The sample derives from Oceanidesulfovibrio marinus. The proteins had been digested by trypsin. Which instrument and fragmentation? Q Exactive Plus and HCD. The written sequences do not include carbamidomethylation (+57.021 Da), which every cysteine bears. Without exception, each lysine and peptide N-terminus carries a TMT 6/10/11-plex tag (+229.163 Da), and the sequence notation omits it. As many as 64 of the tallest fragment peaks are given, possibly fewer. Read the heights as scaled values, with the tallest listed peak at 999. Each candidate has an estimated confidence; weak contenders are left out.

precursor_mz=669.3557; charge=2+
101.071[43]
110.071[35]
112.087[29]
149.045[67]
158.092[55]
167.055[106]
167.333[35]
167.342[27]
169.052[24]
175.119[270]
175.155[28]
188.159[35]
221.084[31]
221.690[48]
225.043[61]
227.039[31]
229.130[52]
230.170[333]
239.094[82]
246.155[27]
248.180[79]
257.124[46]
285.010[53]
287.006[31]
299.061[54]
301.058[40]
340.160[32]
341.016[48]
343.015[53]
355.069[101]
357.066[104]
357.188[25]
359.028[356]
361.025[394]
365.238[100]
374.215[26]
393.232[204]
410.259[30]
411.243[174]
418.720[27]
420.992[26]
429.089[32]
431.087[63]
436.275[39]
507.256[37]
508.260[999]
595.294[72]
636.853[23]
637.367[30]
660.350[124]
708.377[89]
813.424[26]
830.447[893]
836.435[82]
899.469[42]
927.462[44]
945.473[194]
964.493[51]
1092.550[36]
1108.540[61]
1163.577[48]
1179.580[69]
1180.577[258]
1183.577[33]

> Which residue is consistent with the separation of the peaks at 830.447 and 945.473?
The residue mass of asparagine (N) with deamidation is 115.027, which matches the gap of 115.026.

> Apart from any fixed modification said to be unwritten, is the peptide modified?
Yes. Mods: deamidation on N2.

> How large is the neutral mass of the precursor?
Taking the proton mass 1.00728 off the m/z and then multiplying by 2 gives 1336.697 Da.

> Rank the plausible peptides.
YN[+0.9840]SLQQQAR
Assignment confidence: 99%
Next best: none

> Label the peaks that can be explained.
b2	508.260
y7	830.447
tag ion	230.170
y1	175.119
b1	393.232
y8	945.473
precursor-H2O++	660.350
a1	365.238
b4	708.377
b5	836.435
b3	595.294
y1-NH3	158.092
y2-NH3	229.130
b6	964.493
b8	1163.577
QQ internal	257.124
y8-H2O	927.462
Q immonium	101.071
b7	1092.550
R-NH3 immonium	112.087
y2	246.155
y7-NH3	813.424
y3	374.215
y3-NH3	357.188

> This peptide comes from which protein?
Prepilin-type N-terminal cleavage/methylation domain-containing protein (DQK91_13435, A0A6P1ZF55), residues 30 to 38.